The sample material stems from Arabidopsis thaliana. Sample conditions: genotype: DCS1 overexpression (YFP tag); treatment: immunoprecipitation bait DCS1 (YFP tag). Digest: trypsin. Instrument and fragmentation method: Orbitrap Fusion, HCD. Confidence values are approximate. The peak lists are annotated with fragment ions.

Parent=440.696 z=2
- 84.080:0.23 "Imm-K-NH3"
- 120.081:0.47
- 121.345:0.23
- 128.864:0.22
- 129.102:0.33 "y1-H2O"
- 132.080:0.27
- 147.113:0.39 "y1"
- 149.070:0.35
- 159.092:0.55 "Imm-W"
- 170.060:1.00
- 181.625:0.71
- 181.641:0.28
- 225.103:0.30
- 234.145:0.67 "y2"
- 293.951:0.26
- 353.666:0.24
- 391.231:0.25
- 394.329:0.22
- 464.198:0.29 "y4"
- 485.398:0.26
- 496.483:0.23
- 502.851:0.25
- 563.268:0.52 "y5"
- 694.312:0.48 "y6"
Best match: WMVDDSK
Estimated probability: 99%
Mods: none | Calculated mass: 879.3797 Da | Share of listed intensity explained: 38% | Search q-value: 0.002 | Residues whose order the peaks leave open: none